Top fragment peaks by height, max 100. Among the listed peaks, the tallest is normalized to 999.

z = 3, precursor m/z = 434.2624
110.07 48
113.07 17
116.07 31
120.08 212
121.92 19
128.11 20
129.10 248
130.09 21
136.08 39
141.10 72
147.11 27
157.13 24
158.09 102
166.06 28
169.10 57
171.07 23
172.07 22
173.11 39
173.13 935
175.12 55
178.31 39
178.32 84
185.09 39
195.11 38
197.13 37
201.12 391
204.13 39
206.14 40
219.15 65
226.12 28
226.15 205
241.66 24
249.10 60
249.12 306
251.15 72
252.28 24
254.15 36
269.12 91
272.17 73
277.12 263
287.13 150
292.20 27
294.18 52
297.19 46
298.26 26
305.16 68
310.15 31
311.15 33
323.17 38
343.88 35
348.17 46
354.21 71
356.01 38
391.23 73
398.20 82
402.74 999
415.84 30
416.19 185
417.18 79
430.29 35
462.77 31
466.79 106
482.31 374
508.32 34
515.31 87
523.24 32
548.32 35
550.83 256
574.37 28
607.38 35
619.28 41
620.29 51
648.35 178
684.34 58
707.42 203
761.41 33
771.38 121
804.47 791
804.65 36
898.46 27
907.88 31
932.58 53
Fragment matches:
  141.10 int(AP-CO)
  158.09 y_1-NH3+
  169.10 int(AP)
  173.13 a_2+
  175.12 y_1+
  195.11 int(PP)
  201.12 b_2+
  226.12 int(PQ)
  226.15 int(PK)
  241.66 y_4++
  254.15 b_3-H2O+
  272.17 y_2+
  297.19 int(APK)
  323.17 int(PPQ)
  343.88 y_9+++
  354.21 y_6++
  402.74 y_7++
  466.79 y_8++
  482.31 y_4+
  515.31 b_10++
  548.32 int(PKPPQ)
  550.83 y_10++
  607.38 y_11++
  707.42 y_6+
  804.47 y_7+
  932.58 y_8+
Peptide call: SLAPKPPQPLPR
Chance of being right: 0.99
Alternative assignments: none
Modified residues: none; Measured neutral mass: 1299.765 Da; Order not shown by the fragments: P7-Q8, P9-L10

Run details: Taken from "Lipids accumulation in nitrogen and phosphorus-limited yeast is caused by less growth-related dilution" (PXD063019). Species in the dataset: Yarrowia lipolytica and Rhodotorula toruloides. Conditions of this sample: strain: IFO0880; material: cells; method: label-free data-dependent acquisition, Orbitrap Fusion Lumos. The digestion used trypsin. MS/MS fragmentation: HCD.